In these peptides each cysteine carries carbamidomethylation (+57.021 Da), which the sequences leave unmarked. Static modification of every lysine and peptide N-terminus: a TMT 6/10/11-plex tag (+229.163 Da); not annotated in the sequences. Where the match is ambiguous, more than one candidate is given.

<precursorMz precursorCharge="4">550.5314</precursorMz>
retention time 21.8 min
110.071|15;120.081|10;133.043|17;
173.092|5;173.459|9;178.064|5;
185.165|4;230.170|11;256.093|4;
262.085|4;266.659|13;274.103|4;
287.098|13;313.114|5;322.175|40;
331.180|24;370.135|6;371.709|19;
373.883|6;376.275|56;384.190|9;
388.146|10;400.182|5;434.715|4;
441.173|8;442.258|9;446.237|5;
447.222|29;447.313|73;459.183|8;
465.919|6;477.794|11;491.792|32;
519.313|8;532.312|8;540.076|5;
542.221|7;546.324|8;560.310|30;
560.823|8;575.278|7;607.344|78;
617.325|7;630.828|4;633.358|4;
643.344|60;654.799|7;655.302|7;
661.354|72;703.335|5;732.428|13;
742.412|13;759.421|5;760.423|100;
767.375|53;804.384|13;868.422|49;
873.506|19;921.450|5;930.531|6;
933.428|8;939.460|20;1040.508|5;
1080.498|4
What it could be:
#1 GCITVIGGGDTATCCAK 0.99
Modified residues: only the fixed ones
Elemental formula: C84[13C]8H157N23[15N]2O30S3
Calculated monoisotopic mass: 2198.0899 Da
Mass error: +3.0 ppm
Share of listed intensity explained: 70%
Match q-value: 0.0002
Protein match: Phosphoglycerate kinase 2 (PGK2, P07205)
Protein's organism: Homo sapiens
Neutral mass: 2198.096 Da
Interpreted peaks: y1+ (376.28), y2+ (447.31), y3+ (607.34), y4+ (767.38), y4++ (384.19), y5+ (868.42), y5++ (434.72), y6+ (939.46), y7+ (1040.51), b2+ (447.22), b3+ (560.31), b4+ (661.35), b5+ (760.42), b6+ (873.51), b7+ (930.53), y6-H2O+ (921.45), y11-H2O++ (654.80), b4-H2O+ (643.34), b5-H2O+ (742.41), a3+ (532.31), a4+ (633.36), a5+ (732.43), internal TA (173.09), internal GDT-H2O (256.09), internal TC (262.09), internal GDT (274.10), internal GGGD (287.10), immonium C(cam) (133.04), tag ion (230.17), y11-H2O++ M+1 (655.30)

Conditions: Taxon: Homo sapiens. Experimental condition: material: sperm from semen; clinical group: normal. Enzyme: trypsin. How were the spectra acquired? On Orbitrap Fusion, using HCD.